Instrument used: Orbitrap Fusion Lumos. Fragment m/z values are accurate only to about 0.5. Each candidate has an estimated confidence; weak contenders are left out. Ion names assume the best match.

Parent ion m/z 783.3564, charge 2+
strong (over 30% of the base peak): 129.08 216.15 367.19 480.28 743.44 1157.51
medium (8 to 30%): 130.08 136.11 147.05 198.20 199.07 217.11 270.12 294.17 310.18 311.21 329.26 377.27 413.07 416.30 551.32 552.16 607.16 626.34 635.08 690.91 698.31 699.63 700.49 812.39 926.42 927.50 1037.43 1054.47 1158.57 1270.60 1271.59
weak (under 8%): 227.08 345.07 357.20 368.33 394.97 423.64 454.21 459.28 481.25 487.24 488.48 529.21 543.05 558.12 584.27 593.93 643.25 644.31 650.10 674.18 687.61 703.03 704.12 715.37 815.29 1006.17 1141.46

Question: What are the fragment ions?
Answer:
129.08,y1-H2O
136.11,imm. Y
147.05,y1
198.20,b2-H3PO4
310.18,y2
311.21,b3-H3PO4
367.19,y3
368.33,y3 isotope
459.28,b8-H3PO4++
480.28,y4
481.25,y4 isotope
551.32,y5
698.31,y6
812.39,y7
926.42,y8
927.50,y8 isotope
1037.43,y9-NH3
1054.47,y9
1157.51,y10
1270.60,y11
1271.59,y11 isotope

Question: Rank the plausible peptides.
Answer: S(+79.97)KLCQNNFALGYK [secure]

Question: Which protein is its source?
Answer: Non-selective voltage-gated ion channel VDAC3 (Vdac3, Q9R1Z0), residues 162 to 174.